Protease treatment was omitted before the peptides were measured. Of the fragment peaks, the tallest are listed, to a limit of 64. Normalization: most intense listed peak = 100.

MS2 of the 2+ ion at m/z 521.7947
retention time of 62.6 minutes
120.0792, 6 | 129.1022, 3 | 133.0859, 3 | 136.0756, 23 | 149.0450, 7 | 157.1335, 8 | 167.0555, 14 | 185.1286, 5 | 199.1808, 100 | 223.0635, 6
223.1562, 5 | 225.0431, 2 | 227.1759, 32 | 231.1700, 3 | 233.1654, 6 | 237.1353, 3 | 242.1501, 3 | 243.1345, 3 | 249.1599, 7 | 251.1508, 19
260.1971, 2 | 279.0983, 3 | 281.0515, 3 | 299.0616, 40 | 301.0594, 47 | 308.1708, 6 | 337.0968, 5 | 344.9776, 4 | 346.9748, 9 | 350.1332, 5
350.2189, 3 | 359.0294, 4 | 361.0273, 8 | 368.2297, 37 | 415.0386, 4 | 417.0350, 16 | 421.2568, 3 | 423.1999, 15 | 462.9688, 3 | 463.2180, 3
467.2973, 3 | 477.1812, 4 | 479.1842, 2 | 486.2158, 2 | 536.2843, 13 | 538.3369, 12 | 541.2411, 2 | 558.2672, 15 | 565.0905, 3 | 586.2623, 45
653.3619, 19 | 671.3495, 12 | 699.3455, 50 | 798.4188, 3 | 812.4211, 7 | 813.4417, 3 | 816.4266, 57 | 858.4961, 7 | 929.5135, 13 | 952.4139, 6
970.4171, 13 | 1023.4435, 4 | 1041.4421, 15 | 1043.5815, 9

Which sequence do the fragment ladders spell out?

For the precursor at m/z 521.7947 in charge state 2+, the neutral mass is 1041.575 Da.

Start at 19.018 (water plus a proton) and follow the y series from the C-terminus:
y2 231.1700: +212.1522 = tentatively L/I + V, order unknown
y3 368.2297: +137.0597 = H
y4 467.2973: +99.0676 = V
y5 538.3369: +71.0396 = A
y6 653.3619: +115.0250 = D
y7 816.4266: +163.0647 = Y
y8 929.5135: +113.0869 = L/I
Step from the final y ion to the whole peptide (MH+): 113.07 = L/I

b ions read from the N-terminal end; the starting point is a proton (1.007):
b2 227.1759: +226.1686 = possibly L/I + L/I
b? 812.4211: +585.2452 = an unread stretch
Subtract the last b ion from the whole peptide (MH+, less water): 212.15 = tentatively L/I + V, order unknown

Reading, N- to C-terminus: LLYDAVH{212.1522} (unresolved stretches are given as masses). Any L could be I.

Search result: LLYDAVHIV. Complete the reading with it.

212.1522 Da is IV, whose residues add up to 212.152.
The peptide's calculated mass is 1041.586 Da.

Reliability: 0.99
Ions assigned:
| m/z | ion |
|---|---|
| 136.0756 | imm(Y) |
| 199.1808 | a2 |
| 227.1759 | b2 |
| 231.1700 | y2 |
| 308.1708 | int. AVH |
| 350.1332 | int. YDA |
| 350.2189 | y3-H2O |
| 368.2297 | y3 |
| 421.2568 | int. AVHI |
| 423.1999 | int. DAVH |
| 463.2180 | int. LYDA |
| 467.2973 | y4 |
| 538.3369 | y5 |
| 653.3619 | y6 |
| 798.4188 | y7-H2O |
| 812.4211 | b7 |
| 816.4266 | y7 |
| 929.5135 | y8 |